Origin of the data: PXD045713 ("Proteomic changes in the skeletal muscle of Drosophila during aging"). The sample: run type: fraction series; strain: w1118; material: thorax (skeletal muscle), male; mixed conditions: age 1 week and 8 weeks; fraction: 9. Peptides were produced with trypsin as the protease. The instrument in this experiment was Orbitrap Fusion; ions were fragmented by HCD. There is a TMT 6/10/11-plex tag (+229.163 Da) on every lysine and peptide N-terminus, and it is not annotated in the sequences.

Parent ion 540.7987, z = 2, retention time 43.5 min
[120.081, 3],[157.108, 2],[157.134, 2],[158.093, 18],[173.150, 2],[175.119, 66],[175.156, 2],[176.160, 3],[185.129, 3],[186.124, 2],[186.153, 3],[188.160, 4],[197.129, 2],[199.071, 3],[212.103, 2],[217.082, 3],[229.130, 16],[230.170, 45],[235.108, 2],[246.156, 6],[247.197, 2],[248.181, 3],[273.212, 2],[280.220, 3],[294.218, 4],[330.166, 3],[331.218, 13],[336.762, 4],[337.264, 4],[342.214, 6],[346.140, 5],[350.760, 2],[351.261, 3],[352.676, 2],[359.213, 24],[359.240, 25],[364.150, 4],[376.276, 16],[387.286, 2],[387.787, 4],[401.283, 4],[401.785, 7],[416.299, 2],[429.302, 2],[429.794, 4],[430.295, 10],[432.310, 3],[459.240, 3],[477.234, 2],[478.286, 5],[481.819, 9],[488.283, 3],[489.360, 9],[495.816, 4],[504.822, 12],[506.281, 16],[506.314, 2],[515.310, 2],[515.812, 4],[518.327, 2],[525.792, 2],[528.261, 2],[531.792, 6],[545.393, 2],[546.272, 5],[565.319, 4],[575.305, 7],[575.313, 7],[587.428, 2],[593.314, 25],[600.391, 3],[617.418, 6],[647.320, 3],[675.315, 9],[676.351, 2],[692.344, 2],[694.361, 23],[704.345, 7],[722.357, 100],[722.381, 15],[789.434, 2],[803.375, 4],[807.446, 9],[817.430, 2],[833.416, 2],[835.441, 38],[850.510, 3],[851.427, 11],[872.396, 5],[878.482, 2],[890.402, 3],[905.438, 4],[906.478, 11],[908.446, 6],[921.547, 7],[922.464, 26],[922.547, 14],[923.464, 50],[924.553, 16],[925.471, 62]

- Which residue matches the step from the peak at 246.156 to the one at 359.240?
  Gap of 113.084 observed, consistent with residue mass 113.084 for leucine or isoleucine (L/I).

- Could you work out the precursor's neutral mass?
  Using (m/z − 1.00728) × 2, the mass is 1079.583 Da.

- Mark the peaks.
  120.081 immonium F, 157.108 y1-H2O, 157.134 LA-CO internal, 158.093 y1-NH3, 175.119 y1, 185.129 LA internal, 199.071 SE-H2O internal, 217.082 SE internal, 229.130 y2-NH3, 230.170 intact tag, 235.108 FS internal, 246.156 y2, 330.166 SEL internal, 331.218 a1, 342.214 y3-NH3, 346.140 FSE-H2O internal, 359.213 b1, 359.240 y3, 364.150 FSE internal, 477.234 FSEL internal, 478.286 a2, 488.283 y4, 506.281 b2, 531.792 precursor-H2O++, 565.319 a3, 575.305 b3-H2O, 575.313 y5, 593.314 b3, 694.361 a4, 704.345 b4-H2O, 722.357 b4, 722.381 y6, 807.446 a5, 817.430 b5-H2O, 835.441 b5, 878.482 a6, 906.478 b6

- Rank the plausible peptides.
  EFSELAR
Confidence: firm, 99%

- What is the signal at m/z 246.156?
  The peak at m/z 246.156 is the ion y2, which here means the last 2 residues (AR), charge 1+.

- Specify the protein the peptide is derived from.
  serine--tRNA ligase (SerRS-m, Q9VF85), residues 119 to 125.